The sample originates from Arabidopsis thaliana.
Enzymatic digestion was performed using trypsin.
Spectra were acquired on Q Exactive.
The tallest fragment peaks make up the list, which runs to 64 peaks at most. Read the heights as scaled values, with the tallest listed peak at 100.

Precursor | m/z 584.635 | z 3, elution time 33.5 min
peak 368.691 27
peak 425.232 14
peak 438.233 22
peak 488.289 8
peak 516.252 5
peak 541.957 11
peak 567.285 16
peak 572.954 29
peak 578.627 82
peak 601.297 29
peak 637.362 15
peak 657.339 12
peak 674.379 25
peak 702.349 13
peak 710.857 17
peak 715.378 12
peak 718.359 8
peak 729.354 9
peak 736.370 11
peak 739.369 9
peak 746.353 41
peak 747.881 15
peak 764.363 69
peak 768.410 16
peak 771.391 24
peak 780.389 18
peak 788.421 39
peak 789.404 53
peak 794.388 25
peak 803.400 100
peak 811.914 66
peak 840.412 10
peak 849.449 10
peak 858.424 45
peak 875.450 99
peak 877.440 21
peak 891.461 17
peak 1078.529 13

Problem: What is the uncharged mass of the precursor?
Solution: The expression (m/z − 1.00728) × 3 evaluates to 1750.883 Da.

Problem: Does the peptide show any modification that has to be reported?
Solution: No modifications to list.

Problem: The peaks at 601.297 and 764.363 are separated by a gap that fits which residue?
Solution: Subtraction gives 163.066, which matches the residue mass of tyrosine (Y) (163.063).

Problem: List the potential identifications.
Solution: ESIRDYLSNWRGQK (0.99)

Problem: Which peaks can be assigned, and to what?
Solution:
- y4+, 488.289
- y5+, 674.379
- y6+, 788.421
- y7+, 875.450
- y7++, 438.233
- y12++, 768.410
- y13++, 811.914
- b5+, 601.297
- b6+, 764.363
- b7+, 877.440
- b9+, 1078.529
- b11++, 710.857
- b12++, 739.369
- b13++, 803.400
- y5-NH3+, 657.339
- y6-NH3+, 771.391
- y7-NH3+, 858.424
- b6-H2O+, 746.353
- b11-NH3++, 702.349
- b13-H2O++, 794.388
- a6+, 736.370
- a7+, 849.449
- prec-H2O+++, 578.627

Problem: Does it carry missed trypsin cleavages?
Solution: The peptide has 2, after R4 and R11.

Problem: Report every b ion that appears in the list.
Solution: b5, b6, b7, b9, b11, b12 and b13.